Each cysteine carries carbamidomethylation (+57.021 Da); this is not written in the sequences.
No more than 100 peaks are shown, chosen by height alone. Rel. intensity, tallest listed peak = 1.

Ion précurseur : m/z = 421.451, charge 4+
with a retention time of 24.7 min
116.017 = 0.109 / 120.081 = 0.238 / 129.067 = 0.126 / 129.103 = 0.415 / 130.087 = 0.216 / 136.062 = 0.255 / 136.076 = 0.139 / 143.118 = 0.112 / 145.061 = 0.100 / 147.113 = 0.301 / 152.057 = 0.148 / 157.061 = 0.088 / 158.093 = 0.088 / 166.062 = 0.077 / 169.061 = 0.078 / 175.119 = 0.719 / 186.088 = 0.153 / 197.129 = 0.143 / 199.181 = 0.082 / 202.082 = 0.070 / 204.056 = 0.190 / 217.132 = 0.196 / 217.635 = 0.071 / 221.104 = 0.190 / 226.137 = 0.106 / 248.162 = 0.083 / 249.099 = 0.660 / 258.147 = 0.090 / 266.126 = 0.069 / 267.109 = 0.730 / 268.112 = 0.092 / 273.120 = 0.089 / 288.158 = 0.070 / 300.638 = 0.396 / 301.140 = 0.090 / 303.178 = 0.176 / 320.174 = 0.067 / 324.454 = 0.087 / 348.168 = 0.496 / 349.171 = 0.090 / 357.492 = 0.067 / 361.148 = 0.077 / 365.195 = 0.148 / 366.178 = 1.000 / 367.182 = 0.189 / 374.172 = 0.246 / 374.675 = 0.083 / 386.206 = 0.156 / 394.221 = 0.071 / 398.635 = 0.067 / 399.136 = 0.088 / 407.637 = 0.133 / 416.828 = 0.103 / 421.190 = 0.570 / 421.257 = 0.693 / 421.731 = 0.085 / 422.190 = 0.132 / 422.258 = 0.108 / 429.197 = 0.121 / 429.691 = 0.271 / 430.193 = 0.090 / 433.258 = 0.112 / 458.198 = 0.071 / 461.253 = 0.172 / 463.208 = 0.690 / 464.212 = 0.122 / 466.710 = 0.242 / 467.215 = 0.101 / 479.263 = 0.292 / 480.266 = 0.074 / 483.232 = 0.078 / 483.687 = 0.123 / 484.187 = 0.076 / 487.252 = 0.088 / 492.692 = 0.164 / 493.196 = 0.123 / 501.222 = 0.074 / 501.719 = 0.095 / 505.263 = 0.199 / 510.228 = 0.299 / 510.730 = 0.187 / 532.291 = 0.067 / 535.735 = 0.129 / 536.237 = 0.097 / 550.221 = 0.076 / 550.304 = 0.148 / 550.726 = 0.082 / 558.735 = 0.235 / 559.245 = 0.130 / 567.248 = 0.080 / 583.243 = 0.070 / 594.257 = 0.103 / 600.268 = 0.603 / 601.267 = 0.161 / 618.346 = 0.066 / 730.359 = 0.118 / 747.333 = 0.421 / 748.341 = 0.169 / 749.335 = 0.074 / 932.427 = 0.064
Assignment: EHVIANSGQFHCQR
Certainty: firm
Alternatives: none found
Bonds covered: 11 of 13; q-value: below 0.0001; Source protein: Nck-associated protein 1-like (NCKAP1L, P55160); Position in protein: 327-340; Measured neutral mass: 1681.775 Da
Peak assignments:
- imm(F), 120.081
- internal SG, 145.061
- y1-NH3, 158.093
- y1, 175.119
- internal AN, 186.088
- internal NS, 202.082
- b2-H2O, 249.099
- b2, 267.109
- b2 isotope, 268.112
- internal ANS, 273.120
- y4 2+, 300.638
- y4 2+ isotope, 301.140
- y2, 303.178
- b3-H2O, 348.168
- b3-H2O isotope, 349.171
- b3, 366.178
- b3 isotope, 367.182
- y5 2+, 374.172
- y5 2+ isotope, 374.675
- internal IANS, 386.206
- internal HVIA, 421.257
- internal HVIA isotope, 422.258
- y6-NH3 2+, 429.691
- y6-NH3 2+ isotope, 430.193
- y7-NH3 2+, 458.198
- b4-H2O, 461.253
- y3, 463.208
- y3 isotope, 464.212
- y7 2+, 466.710
- y7 2+ isotope, 467.215
- b4, 479.263
- b4 isotope, 480.266
- y8-H2O 2+, 501.222
- y8-NH3 2+, 501.719
- y8 2+, 510.228
- y8 2+ isotope, 510.730
- b5-H2O, 532.291
- b5, 550.304
- y9-NH3 2+, 558.735
- y9 2+, 567.248
- y4-NH3, 583.243
- y10-NH3 2+, 594.257
- y4, 600.268
- y4 isotope, 601.267
- y5, 747.333
- y5 isotope, 748.341

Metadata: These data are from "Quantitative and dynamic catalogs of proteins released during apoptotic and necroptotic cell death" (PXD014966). The sample material stems from Homo sapiens. Sample conditions: time: 7 h; method: label-free. Digestion was done with trypsin. Fragmentation by HCD.